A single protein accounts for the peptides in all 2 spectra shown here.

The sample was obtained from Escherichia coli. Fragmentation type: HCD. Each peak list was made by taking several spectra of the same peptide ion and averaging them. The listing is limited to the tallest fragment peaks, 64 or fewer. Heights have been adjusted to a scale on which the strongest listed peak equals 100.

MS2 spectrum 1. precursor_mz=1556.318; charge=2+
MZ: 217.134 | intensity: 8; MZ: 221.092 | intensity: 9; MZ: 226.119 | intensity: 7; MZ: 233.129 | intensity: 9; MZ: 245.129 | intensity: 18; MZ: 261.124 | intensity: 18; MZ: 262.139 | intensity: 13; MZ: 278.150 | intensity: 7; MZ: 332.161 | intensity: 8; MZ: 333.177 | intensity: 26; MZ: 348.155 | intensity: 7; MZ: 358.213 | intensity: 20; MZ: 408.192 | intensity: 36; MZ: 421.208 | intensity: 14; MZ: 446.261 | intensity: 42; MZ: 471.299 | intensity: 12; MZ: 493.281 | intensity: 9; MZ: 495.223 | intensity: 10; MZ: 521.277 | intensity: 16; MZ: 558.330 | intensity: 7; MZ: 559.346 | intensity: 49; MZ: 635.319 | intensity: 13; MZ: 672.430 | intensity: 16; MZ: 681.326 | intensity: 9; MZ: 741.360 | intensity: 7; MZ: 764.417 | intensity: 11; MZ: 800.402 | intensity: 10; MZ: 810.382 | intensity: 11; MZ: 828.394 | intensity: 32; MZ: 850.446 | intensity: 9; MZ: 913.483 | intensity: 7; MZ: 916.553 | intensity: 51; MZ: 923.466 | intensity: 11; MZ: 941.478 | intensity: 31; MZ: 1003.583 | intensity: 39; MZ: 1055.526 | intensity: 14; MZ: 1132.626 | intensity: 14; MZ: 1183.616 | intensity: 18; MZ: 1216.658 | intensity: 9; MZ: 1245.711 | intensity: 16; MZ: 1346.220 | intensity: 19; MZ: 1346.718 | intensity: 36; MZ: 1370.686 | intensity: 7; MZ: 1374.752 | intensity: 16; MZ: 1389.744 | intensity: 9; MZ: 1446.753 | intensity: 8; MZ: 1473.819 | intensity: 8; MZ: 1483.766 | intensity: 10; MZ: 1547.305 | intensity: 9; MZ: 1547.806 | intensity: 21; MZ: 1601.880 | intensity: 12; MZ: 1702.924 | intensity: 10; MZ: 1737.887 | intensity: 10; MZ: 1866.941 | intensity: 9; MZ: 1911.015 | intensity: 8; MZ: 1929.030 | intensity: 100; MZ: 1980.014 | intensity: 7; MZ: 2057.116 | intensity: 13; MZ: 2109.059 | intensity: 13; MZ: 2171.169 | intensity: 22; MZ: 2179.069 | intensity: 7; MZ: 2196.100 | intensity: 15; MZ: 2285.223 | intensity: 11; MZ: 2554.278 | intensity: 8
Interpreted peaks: 262.14 -> y2, 333.18 -> y3, 446.26 -> y4, 559.35 -> y5, 672.43 -> y6, 916.55 -> y8, 1003.58 -> y9, 1132.63 -> y10, 1245.71 -> y11, 1374.75 -> y12, 1473.82 -> y13, 1601.88 -> y15, 1702.92 -> y16, 1929.03 -> y18, 2057.12 -> y19, 2171.17 -> y20, 1346.22 -> y24^2+, 1389.74 -> y25^2+, 221.09 -> b2, 421.21 -> b4, 681.33 -> b6, 828.39 -> b7, 941.48 -> b8, 1055.53 -> b9, 1183.62 -> b10, 1737.89 -> b16, 1866.94 -> b17, 1980.01 -> b18, 2109.06 -> b19, 2196.10 -> b20, 764.42 -> y14-NH3^2+, 1911.02 -> y18-H2O, 810.38 -> b7-H2O, 923.47 -> b8-H2O, 2179.07 -> b20-NH3, 800.40 -> a7, 913.48 -> a8, 1547.31 -> precursor-H2O^2+, 1547.81 -> precursor-NH3^2+, 217.13 -> int(PF-CO), 233.13 -> int(PY-CO), 245.13 -> int(PF), 261.12 -> int(PY), 332.16 -> int(SPF), 348.16 -> int(SPY), 358.21 -> int(PFI), 408.19 -> int(PYF), 471.30 -> int(PFIL), 495.22 -> int(SPYF), 521.28 -> int(PYFI), 635.32 -> int(PYFIN), 1346.72 -> y24^2+ isotope
Putative peptide: GYLSPYFINKPETGAVELESPFILLADK, high

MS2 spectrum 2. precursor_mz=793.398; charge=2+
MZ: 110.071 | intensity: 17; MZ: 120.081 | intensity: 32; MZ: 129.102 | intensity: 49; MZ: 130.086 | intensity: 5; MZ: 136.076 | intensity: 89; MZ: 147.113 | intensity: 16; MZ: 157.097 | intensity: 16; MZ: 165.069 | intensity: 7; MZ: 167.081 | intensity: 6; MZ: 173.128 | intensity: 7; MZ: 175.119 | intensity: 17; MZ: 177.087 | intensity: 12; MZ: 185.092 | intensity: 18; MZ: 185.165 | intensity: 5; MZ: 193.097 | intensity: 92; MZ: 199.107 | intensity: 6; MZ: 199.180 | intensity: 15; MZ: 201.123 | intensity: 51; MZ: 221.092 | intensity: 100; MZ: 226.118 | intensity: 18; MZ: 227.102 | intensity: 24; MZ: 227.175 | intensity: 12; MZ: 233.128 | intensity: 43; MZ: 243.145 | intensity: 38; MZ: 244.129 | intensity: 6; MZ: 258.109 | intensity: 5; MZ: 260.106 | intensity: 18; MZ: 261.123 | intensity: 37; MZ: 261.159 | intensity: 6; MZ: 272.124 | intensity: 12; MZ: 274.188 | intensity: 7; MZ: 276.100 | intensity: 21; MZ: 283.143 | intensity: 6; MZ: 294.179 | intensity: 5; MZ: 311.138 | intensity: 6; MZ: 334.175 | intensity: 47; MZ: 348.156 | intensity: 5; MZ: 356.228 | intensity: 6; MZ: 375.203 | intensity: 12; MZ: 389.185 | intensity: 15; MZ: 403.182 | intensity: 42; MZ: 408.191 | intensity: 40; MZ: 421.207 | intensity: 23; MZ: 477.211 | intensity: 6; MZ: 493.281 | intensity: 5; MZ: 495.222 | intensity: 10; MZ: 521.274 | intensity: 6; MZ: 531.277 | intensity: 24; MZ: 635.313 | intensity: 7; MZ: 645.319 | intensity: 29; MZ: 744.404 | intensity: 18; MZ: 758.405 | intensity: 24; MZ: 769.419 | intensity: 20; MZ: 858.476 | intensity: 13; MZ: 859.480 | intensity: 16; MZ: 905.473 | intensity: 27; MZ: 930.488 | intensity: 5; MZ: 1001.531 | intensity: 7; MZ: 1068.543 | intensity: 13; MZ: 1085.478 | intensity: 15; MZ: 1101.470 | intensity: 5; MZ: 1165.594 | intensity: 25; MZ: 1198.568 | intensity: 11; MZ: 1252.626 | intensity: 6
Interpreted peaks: 177.09 -> y2, 403.18 -> y4, 531.28 -> y5, 645.32 -> y6, 758.41 -> y7, 905.47 -> y8, 1068.54 -> y9, 1165.59 -> y10, 1252.63 -> y11, 221.09 -> b2, 334.18 -> b3, 421.21 -> b4, 193.10 -> a2, 157.10 -> int(SP-CO), 167.08 -> int(SP-H2O), 173.13 -> int(LS-CO), 185.09 -> int(SP), 199.11 -> int(PE-CO), 201.12 -> int(LS), 227.10 -> int(PE), 233.13 -> int(PY-CO), 243.15 -> int(NK), 261.12 -> int(PY), 261.16 -> int(FI), 283.14 -> int(YF-CO), 311.14 -> int(YF), 348.16 -> int(SPY), 356.23 -> int(INK), 375.20 -> int(FIN), 408.19 -> int(PYF), 495.22 -> int(SPYF), 521.27 -> int(PYFI), 635.31 -> int(PYFIN), 120.08 -> imm(F), 136.08 -> imm(Y)
Putative peptide: GYLSPYFINKPETG, high

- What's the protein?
  Chaperonin GroEL (groEL, P0A6F5).

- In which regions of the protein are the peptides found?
  GYLSPYFINKPETG (198-211), GYLSPYFINKPETGAVELESPFILLADK (198-225).

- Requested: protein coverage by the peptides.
  Coverage = 28/548 residues = 5%.